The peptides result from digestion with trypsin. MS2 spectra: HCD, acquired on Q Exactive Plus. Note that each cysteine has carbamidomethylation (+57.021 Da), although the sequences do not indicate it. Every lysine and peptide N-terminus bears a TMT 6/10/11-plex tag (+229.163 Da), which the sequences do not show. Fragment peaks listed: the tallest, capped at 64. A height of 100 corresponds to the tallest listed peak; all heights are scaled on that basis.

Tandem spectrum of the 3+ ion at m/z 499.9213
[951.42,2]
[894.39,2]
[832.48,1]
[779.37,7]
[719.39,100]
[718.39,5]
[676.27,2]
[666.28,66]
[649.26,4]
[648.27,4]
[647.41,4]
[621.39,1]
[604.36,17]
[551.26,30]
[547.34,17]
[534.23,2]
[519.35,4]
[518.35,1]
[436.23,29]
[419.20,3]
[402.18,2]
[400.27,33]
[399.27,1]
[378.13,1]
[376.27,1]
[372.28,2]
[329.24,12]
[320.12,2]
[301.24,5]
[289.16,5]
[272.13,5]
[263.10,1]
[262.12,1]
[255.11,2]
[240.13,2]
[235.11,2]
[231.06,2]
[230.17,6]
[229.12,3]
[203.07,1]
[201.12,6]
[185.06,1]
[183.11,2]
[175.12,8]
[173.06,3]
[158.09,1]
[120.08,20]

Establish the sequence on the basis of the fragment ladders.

Precursor m/z = 499.9213, charge = 3+, neutral mass = 1496.742 Da.

Here is the y series, read from the C-terminus and starting from water plus a proton (19.018):
y1 175.12: +156.10 = R
y2 289.16: +114.04 = N
y3 436.23: +147.07 = F
y4 551.26: +115.03 = D
y5 666.28: +115.02 = D
y6 779.37: +113.09 = L/I
y7 894.39: +115.02 = D
y8 951.42: +57.03 = G
End of the y ladder to MH+: 546.33 = an open gap

The b-ion series, read from the N-terminus, with a start of 1.007 (one proton):
b1 329.24: +328.23 = V with the terminal +229.16
b2 400.27: +71.03 = A
b3 547.34: +147.07 = F
b4 604.36: +57.02 = G
b5 719.39: +115.03 = D
b6 832.48: +113.09 = L/I

The peptide VAFGDIDDFNR is the match, with a theoretical mass of 1496.746 Da. Note that the steps do not separate L from I.

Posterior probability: 0.99
Peak annotations:
mz,ion
719.39,b5
666.28,y5
400.27,b2
551.26,y4
436.23,y3
120.08,imm(F)
604.36,b4
547.34,b3
329.24,b1
175.12,y1
779.37,y6
201.12,int. DI-CO
230.17,tag ion
272.13,y2-NH3
289.16,y2
301.24,a1
648.27,y5-H2O
649.26,y5-NH3
519.35,a3
419.20,y3-NH3
229.12,int. DI
173.06,int. GD
235.11,int. DF-CO
320.12,int. FGD
372.28,a2
534.23,y4-NH3
951.42,y8
894.39,y7
231.06,int. DD
158.09,y1-NH3
262.12,int. FN
203.07,int. DD-CO
263.10,int. DF
832.48,b6
378.13,int. DDF